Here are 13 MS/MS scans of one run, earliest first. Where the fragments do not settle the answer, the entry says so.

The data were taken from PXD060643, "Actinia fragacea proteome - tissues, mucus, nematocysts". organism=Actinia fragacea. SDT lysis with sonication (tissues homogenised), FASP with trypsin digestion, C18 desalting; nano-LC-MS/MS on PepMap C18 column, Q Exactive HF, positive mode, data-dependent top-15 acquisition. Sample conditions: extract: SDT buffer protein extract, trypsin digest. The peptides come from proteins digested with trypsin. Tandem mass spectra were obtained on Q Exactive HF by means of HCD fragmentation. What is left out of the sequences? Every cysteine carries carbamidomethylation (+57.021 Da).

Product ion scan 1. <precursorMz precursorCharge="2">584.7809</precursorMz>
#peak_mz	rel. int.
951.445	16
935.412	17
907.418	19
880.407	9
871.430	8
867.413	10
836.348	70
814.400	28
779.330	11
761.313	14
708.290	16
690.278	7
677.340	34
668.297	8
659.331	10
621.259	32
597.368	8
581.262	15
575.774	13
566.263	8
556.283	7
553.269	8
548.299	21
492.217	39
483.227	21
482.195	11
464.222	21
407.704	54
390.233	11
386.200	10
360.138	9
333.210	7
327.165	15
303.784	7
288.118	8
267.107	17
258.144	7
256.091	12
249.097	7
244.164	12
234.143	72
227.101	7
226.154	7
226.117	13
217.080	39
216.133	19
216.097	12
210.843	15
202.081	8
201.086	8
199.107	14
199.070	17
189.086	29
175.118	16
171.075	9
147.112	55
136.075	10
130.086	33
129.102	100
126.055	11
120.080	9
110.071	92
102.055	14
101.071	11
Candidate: TN[-17.0265]GVHESAGVSK (65%); alternatively anything else (35%)
Measured neutral mass: 1167.547 Da
Fragment matches: 147.112 = y1+; 234.143 = y2+; 333.210 = y3+; 390.233 = y4+; 548.299 = y6+; 677.340 = y7+; 814.400 = y8+; 407.704 = y8++; 199.070 = b2+; 256.091 = b3+; 492.217 = b5+; 621.259 = b6+; 708.290 = b7+; 779.330 = b8+; 836.348 = b9+; 935.412 = b10+; 129.102 = y1-H2O+; 130.086 = y1-NH3+; 216.133 = y2-H2O+; 659.331 = y7-H2O+; 690.278 = b7-H2O+; 761.313 = b8-H2O+; 171.075 = a2+; 464.222 = a5+; 907.418 = a10+; 575.774 = precursor-H2O++; 189.086 = int(ES-CO); 216.097 = int(SAG); 217.080 = int(ES); 249.097 = int(HE-H2O); 267.107 = int(HE); 288.118 = int(ESA); 102.055 = E immonium; 110.071 = H immonium

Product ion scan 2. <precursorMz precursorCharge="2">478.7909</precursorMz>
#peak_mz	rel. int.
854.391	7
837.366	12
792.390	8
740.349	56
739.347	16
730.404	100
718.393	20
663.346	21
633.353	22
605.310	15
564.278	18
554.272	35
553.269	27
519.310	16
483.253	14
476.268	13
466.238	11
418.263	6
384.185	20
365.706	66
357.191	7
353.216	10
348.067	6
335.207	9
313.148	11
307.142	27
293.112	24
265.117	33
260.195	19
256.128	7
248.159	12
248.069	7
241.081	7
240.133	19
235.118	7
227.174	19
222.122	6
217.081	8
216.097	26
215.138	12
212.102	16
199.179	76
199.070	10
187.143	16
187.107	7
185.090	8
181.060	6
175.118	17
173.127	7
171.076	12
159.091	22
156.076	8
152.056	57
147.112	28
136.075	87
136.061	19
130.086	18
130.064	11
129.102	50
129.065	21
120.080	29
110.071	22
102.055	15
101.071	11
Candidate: ILPNTAVTK (99%)
Measured neutral mass: 955.567 Da; Specificity: one end was not made by the enzyme
Fragment matches: 147.112 = y1+; 248.159 = y2+; 418.263 = y4+; 519.310 = y5+; 633.353 = y6+; 730.404 = y7+; 365.706 = y7++; 227.174 = b2+; 129.102 = y1-H2O+; 130.086 = y1-NH3+; 357.191 = y7-NH3++; 199.179 = a2+; 313.148 = int(PNT); 384.185 = int(PNTA); 483.253 = int(PNTAV)

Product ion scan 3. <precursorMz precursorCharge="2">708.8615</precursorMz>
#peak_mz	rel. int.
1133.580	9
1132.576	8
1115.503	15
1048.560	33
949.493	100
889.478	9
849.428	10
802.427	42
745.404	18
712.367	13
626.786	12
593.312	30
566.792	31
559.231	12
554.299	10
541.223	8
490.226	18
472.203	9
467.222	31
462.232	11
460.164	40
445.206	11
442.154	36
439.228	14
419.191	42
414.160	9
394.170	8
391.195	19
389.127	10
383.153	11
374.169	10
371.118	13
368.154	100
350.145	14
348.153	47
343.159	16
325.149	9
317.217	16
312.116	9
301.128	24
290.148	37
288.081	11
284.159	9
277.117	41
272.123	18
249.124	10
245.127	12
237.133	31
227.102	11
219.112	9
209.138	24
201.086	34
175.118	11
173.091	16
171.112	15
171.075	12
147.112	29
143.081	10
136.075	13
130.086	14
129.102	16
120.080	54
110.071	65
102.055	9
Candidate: TEHVFGPTTEGIK as its M+1 isotope (99%)
Measured neutral mass: 1415.708 Da (M+1 peak)
Fragment matches: 147.112 = y1+; 317.217 = y3+; 745.404 = y7+; 802.427 = y8+; 949.493 = y9+; 1048.560 = y10+; 593.312 = y11++; 368.154 = b3+; 467.222 = b4+; 129.102 = y1-H2O+; 130.086 = y1-NH3+; 350.145 = b3-H2O+; 439.228 = a4+; 102.055 = E immonium; 110.071 = H immonium; 120.080 = F immonium

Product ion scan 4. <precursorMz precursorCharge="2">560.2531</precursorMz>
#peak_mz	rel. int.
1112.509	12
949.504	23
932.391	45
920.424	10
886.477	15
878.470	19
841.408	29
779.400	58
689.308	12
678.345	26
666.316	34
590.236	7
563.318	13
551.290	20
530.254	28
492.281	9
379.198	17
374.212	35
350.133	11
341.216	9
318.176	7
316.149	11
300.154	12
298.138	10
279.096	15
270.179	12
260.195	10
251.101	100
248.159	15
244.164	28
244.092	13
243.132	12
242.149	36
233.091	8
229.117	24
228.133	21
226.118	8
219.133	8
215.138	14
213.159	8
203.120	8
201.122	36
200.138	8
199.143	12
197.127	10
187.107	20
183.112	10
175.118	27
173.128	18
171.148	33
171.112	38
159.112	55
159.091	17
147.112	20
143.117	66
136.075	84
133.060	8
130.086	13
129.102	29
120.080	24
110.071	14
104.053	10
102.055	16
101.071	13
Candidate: DYYDALMTK (98%)
Measured neutral mass: 1118.492 Da; Specificity: one end was not made by the enzyme
Fragment matches: 147.112 = y1+; 248.159 = y2+; 379.198 = y3+; 492.281 = y4+; 563.318 = y5+; 678.345 = y6+; 841.408 = y7+; 279.096 = b2+; 129.102 = y1-H2O+; 130.086 = y1-NH3+; 251.101 = a2+; 300.154 = int(DAL); 350.133 = int(YDA); 104.053 = M immonium; 136.075 = Y immonium

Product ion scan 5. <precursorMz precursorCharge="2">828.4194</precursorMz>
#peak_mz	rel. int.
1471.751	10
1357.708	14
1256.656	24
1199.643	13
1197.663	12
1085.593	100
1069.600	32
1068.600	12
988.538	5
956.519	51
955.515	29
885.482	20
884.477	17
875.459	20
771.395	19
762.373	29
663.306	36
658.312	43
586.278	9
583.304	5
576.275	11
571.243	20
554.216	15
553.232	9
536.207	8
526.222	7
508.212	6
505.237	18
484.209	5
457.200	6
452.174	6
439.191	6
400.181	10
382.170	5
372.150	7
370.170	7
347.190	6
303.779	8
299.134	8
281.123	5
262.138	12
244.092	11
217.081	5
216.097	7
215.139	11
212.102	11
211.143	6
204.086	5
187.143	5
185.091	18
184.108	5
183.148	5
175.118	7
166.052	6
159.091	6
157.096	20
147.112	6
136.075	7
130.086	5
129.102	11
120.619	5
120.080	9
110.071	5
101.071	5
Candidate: SPNTGNPIIVSAGWDK (99%)
Measured neutral mass: 1654.824 Da; Specificity: one end was not made by the enzyme
Fragment matches: 147.112 = y1+; 262.138 = y2+; 505.237 = y4+; 576.275 = y5+; 663.306 = y6+; 762.373 = y7+; 875.459 = y8+; 988.538 = y9+; 1085.593 = y10+; 1199.643 = y11+; 1256.656 = y12+; 1357.708 = y13+; 1471.751 = y14+; 185.091 = b2+; 299.134 = b3+; 400.181 = b4+; 457.200 = b5+; 571.243 = b6+; 129.102 = y1-H2O+; 130.086 = y1-NH3+; 281.123 = b3-H2O+; 382.170 = b4-H2O+; 439.191 = b5-H2O+; 553.232 = b6-H2O+; 554.216 = b6-NH3+; 157.096 = a2+; 183.148 = int(PI-CO); 184.108 = int(PN-CO); 211.143 = int(PI); 212.102 = int(PN); 216.097 = int(NT); 370.170 = int(PNTG); 484.209 = int(PNTGN); 159.091 = W immonium

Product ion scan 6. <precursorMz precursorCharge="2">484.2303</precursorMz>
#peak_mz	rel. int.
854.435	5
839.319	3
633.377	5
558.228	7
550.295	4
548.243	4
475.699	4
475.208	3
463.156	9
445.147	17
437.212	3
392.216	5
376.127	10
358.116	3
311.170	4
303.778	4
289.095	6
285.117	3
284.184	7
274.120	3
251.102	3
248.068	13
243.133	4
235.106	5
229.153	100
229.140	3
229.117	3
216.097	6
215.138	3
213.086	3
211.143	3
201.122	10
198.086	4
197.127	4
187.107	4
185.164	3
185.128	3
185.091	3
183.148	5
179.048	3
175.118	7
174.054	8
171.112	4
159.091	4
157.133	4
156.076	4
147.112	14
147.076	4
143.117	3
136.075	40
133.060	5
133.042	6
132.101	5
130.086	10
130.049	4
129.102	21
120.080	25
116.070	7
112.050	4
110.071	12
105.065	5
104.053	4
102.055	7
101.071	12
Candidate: SCQSIYPL (99%)
Measured neutral mass: 966.446 Da; Specificity: one end was not made by the enzyme
Fragment matches: 132.101 = y1+; 229.153 = y2+; 392.216 = y3+; 248.068 = b2+; 376.127 = b3+; 463.156 = b4+; 211.143 = y2-H2O+; 358.116 = b3-H2O+; 445.147 = b4-H2O+; 558.228 = b5-H2O+; 198.086 = int(QS-H2O); 201.122 = int(SI); 216.097 = int(QS); 289.095 = int(CQ); 101.071 = Q immonium; 133.042 = C(cam) immonium; 136.075 = Y immonium

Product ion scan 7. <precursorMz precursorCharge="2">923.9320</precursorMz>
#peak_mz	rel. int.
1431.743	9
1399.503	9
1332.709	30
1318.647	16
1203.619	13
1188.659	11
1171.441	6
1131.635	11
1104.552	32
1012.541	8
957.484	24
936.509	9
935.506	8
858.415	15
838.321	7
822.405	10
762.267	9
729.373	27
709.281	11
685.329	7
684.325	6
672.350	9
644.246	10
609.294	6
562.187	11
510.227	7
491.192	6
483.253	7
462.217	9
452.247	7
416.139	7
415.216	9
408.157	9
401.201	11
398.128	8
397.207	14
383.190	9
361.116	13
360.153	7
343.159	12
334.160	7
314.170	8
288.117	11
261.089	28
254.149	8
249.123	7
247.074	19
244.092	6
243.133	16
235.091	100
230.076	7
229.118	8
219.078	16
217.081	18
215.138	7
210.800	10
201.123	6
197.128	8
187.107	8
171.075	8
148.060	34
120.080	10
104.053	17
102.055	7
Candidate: AGDGDLDVFVEGPLGEEK (99%)
Measured neutral mass: 1845.849 Da; Specificity: one end was not made by the enzyme
Fragment matches: 462.217 = y4+; 672.350 = y6+; 729.373 = y7+; 858.415 = y8+; 957.484 = y9+; 1104.552 = y10+; 1203.619 = y11+; 1318.647 = y12+; 244.092 = b3+; 416.139 = b5+; 644.246 = b7+; 398.128 = b5-H2O+; 230.076 = int(GDG); 383.190 = int(VEGP); 397.207 = int(EGPL); 102.055 = E immonium; 120.080 = F immonium

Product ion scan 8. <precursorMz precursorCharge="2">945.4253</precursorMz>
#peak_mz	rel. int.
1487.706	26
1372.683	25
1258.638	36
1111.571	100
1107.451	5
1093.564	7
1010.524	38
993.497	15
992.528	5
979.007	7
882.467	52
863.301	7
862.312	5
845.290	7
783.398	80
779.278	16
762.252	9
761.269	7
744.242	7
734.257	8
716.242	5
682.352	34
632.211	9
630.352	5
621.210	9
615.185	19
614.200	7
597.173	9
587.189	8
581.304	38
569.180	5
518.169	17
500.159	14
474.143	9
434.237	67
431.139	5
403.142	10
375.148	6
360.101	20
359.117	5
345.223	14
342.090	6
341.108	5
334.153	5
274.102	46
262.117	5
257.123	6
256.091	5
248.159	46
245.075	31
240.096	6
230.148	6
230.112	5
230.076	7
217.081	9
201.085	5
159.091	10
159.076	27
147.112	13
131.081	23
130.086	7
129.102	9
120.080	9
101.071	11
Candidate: SADEDNFTQVTTFWTK (99%)
Measured neutral mass: 1888.836 Da; Specificity: one end was not made by the enzyme
Fragment matches: 147.112 = y1+; 248.159 = y2+; 434.237 = y3+; 581.304 = y4+; 682.352 = y5+; 783.398 = y6+; 882.467 = y7+; 1010.524 = y8+; 1111.571 = y9+; 1258.638 = y10+; 1372.683 = y11+; 1487.706 = y12+; 159.076 = b2+; 274.102 = b3+; 403.142 = b4+; 518.169 = b5+; 632.211 = b6+; 779.278 = b7+; 1107.451 = b10+; 129.102 = y1-H2O+; 130.086 = y1-NH3+; 230.148 = y2-H2O+; 993.497 = y8-NH3+; 1093.564 = y9-H2O+; 256.091 = b3-H2O+; 500.159 = b5-H2O+; 614.200 = b6-H2O+; 615.185 = b6-NH3+; 761.269 = b7-H2O+; 762.252 = b7-NH3+; 862.312 = b8-H2O+; 863.301 = b8-NH3+; 131.081 = a2+; 375.148 = a4+; 217.081 = int(DE-CO); 230.076 = int(DN); 230.112 = int(TQ); 245.075 = int(DE); 262.117 = int(NF); 334.153 = int(FW); 341.108 = int(EDN-H2O); 342.090 = int(DED-H2O); 359.117 = int(EDN); 360.101 = int(DED); 431.139 = int(ADED); 474.143 = int(DEDN); 101.071 = Q immonium; 120.080 = F immonium; 159.091 = W immonium

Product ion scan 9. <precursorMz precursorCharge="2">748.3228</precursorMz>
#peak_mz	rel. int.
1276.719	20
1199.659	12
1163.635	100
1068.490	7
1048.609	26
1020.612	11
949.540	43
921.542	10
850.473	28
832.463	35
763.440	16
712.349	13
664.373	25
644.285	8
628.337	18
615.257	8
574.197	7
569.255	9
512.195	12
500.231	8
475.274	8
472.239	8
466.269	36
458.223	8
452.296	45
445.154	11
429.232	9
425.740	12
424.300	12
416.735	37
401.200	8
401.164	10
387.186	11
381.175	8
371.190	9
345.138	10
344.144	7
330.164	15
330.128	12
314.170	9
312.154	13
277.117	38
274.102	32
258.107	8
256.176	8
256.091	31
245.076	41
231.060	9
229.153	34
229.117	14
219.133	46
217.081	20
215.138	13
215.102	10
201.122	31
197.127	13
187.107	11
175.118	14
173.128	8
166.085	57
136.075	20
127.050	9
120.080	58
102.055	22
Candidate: GSEIAEGIDDVDEF (90%)
Measured neutral mass: 1494.631 Da; Specificity: one end was not made by the enzyme
Fragment matches: 166.085 = y1+; 274.102 = b3+; 387.186 = b4+; 458.223 = b5+; 644.285 = b7+; 277.117 = y2-H2O+; 127.050 = b2-H2O+; 256.091 = b3-H2O+; 569.255 = b6-H2O+; 258.107 = int(AEG); 312.154 = int(SEI-H2O); 314.170 = int(EIA); 330.128 = int(DDV); 330.164 = int(SEI); 344.144 = int(IDD); 371.190 = int(IAEG); 401.164 = int(GIDD); 401.200 = int(SEIA); 445.154 = int(DDVD); 102.055 = E immonium; 120.080 = F immonium

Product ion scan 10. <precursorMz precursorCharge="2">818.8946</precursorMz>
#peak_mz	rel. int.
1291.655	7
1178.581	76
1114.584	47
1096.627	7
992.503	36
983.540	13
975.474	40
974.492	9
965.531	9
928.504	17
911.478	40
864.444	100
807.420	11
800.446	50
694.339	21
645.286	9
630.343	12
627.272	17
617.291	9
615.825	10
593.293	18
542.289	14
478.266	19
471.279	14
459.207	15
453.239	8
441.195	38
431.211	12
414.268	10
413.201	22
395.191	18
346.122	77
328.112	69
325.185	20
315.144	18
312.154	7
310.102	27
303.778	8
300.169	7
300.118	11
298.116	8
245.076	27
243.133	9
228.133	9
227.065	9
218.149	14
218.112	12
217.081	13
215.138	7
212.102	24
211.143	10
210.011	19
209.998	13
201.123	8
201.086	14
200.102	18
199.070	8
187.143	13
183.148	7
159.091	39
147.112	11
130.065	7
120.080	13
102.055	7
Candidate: EDTLWQGLTDM[+15.9949]LAK (99%)
Measured neutral mass: 1635.775 Da; Specificity: one end was not made by the enzyme
Fragment matches: 147.112 = y1+; 218.149 = y2+; 478.266 = y4+; 593.293 = y5+; 694.339 = y6+; 807.420 = y7+; 864.444 = y8+; 992.503 = y9+; 1178.581 = y10+; 1291.655 = y11+; 245.076 = b2+; 346.122 = b3+; 459.207 = b4+; 645.286 = b5+; 201.123 = y2-NH3+; 414.268 = y4-CH4SO+; 630.343 = y6-CH4SO+; 800.446 = y8-CH4SO+; 928.504 = y9-CH4SO+; 974.492 = y9-H2O+; 975.474 = y9-NH3+; 1114.584 = y10-CH4SO+; 227.065 = b2-H2O+; 328.112 = b3-H2O+; 441.195 = b4-H2O+; 627.272 = b5-H2O+; 102.055 = a1+; 217.081 = a2+; 431.211 = a4+; 617.291 = a5+; 187.143 = int(TL-CO); 215.138 = int(TL); 300.169 = int(LW); 315.144 = int(WQ); 159.091 = W immonium

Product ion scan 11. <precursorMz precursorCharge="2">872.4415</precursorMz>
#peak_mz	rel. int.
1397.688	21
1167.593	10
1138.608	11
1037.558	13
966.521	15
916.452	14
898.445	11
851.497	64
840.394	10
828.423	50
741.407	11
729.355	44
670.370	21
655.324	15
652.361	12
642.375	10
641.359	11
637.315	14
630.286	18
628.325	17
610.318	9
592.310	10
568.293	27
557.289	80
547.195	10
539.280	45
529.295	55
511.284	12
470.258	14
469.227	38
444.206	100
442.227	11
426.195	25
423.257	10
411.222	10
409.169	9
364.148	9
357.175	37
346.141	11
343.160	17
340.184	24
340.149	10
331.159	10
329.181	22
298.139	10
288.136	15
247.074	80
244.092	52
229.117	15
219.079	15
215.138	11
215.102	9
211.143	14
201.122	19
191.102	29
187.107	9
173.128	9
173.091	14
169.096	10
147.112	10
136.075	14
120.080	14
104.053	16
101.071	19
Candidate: VGMVDQVVPLEEVSATA (90%)
Measured neutral mass: 1742.868 Da; Specificity: one end was not made by the enzyme
Fragment matches: 191.102 = y2+; 916.452 = y9+; 288.136 = b3+; 630.286 = b6+; 729.355 = b7+; 828.423 = b8+; 1167.593 = b11+; 173.091 = y2-H2O+; 331.159 = y4-H2O+; 898.445 = y9-H2O+; 101.071 = Q immonium; 104.053 = M immonium

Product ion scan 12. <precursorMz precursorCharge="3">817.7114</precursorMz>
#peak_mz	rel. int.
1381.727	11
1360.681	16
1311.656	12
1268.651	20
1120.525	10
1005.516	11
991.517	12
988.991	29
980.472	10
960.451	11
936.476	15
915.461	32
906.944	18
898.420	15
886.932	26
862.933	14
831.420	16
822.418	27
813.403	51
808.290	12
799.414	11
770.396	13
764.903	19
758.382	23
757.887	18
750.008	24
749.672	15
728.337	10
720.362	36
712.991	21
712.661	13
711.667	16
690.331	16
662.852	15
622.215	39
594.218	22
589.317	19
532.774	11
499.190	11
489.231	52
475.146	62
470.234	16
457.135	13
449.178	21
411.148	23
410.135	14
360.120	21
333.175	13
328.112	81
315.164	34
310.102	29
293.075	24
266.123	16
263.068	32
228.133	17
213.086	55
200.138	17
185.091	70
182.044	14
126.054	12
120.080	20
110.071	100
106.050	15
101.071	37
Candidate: DPDM[+15.9949]FWDFITLRPETTHQVS (99%)
Measured neutral mass: 2450.112 Da; Specificity: one end was not made by the enzyme
Fragment matches: 106.050 = y1+; 333.175 = y3+; 470.234 = y4+; 898.420 = y8+; 1268.651 = y11+; 1381.727 = y12+; 764.903 = y13++; 822.418 = y14++; 915.461 = y15++; 988.991 = y16++; 213.086 = b2+; 328.112 = b3+; 475.146 = b4+; 622.215 = b5+; 808.290 = b6+; 315.164 = y3-H2O+; 906.944 = y15-NH3++; 980.472 = y16-NH3++; 310.102 = b3-H2O+; 411.148 = b4-CH4SO+; 457.135 = b4-H2O+; 185.091 = a2+; 594.218 = a5+; 200.138 = int(QV-CO); 228.133 = int(QV); 263.068 = int(DM[+15.9949]); 266.123 = int(HQ); 360.120 = int(PDM[+15.9949]); 410.135 = int(DM[+15.9949]F); 449.178 = int(FWD); 101.071 = Q immonium; 110.071 = H immonium; 120.080 = F immonium

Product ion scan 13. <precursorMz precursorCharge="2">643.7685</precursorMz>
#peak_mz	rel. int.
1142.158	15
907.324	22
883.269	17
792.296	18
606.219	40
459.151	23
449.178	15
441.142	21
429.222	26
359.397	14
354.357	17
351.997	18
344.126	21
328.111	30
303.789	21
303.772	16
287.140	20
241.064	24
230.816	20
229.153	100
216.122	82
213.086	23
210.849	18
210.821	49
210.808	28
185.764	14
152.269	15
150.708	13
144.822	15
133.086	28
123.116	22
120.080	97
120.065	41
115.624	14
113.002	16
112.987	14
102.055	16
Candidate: DPDMFWDFIT (99%)
Measured neutral mass: 1285.522 Da; Specificity: one end was not made by the enzyme
Fragment matches: 120.065 = y1+; 213.086 = b2+; 328.111 = b3+; 459.151 = b4+; 606.219 = b5+; 792.296 = b6+; 907.324 = b7+; 102.055 = y1-H2O+; 441.142 = b4-H2O+; 344.126 = int(PDM); 449.178 = int(FWD); 120.080 = F immonium